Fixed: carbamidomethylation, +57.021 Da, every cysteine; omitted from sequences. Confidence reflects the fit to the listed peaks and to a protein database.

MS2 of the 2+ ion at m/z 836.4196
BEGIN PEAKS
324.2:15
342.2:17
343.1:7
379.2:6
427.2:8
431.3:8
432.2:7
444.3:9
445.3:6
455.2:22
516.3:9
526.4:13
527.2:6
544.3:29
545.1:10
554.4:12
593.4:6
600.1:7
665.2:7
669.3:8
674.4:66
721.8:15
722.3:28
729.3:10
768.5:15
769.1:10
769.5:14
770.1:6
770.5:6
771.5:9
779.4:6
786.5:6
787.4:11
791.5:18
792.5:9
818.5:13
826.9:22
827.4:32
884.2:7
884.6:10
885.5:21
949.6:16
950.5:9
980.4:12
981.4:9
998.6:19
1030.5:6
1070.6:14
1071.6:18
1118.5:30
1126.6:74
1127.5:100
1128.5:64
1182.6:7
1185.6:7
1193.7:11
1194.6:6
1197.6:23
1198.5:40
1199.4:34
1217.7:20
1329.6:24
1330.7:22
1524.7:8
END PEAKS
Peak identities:
b4-H2O+	324.2
b4+	342.2
b5+	455.2
a6+	526.4
b6+	554.4
b7+	669.3
y6+	674.4
y7+	787.4
parent-H2O++	827.4
b9+	885.5
b10-H2O+	980.4
b10-H2O+ M+1	981.4
b10+	998.6
y10+	1118.5
b12+	1182.6
y11+	1217.7
y12+	1330.7
Potential peptides:
- GANVLVDDTLPSEVDK	0.99
Mods: none
Precursor error: -7.0 ppm
Matched intensity: 30%
Bonds covered: 7 of 15
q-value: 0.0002
Organism: Prymnesium parvum
Residues the ladder does not order: G1-V4, D8-T9, P11-S12, E13-K16

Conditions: The sample was sourced from Prymnesium parvum. Conditions of this sample: strain: 12B1; material: lyophilized cell pellet; extract: tryptic peptides (urea/SDS lysate). Digestion was done with trypsin. Recorded with CID fragmentation (instrument: Orbitrap Fusion). Expect fragment mass errors of up to 0.5 m/z.